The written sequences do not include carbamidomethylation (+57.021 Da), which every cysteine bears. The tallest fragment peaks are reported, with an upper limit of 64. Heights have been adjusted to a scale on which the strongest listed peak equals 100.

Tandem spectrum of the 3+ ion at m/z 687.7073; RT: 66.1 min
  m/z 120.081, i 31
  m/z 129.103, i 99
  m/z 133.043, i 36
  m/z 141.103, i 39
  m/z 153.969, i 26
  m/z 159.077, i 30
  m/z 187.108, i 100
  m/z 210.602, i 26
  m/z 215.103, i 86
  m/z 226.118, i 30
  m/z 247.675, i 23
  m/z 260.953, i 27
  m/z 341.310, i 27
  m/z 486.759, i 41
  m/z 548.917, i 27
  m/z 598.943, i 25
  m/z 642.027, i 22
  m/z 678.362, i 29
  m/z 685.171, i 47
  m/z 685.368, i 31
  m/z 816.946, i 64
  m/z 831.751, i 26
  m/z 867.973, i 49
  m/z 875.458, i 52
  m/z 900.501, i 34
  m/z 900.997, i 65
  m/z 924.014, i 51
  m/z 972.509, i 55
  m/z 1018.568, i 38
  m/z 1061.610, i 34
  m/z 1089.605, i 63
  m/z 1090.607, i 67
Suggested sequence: DVLTPRAPPAAPAGLRSEATA
Match confidence: 90%
Precursor error: -0.7 ppm; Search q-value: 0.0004; Taxon: Trichoplusia ni; Neutral mass: 2060.100 Da; Residues the ladder does not order: D1-V2, L3-T4, P5-A10, A13-E18, A19-A21
Annotated peaks: a2 = 187.108; b2 = 215.103; internal PAG = 226.118; y10²⁺ = 486.759; y17²⁺ = 816.946; y9 = 875.458; b18²⁺ = 900.501; b18²⁺ 13C = 900.997; y19²⁺ = 924.014; y10 = 972.509; b10 = 1018.568; a11 = 1061.610; b11 = 1089.605; b11 13C = 1090.607

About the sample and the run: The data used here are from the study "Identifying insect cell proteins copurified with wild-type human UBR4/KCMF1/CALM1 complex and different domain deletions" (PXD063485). organism=Trichoplusia ni. Proteins were cut into peptides with Asp-N. The instrument in this experiment was Orbitrap Exploris 480; ions were fragmented by HCD.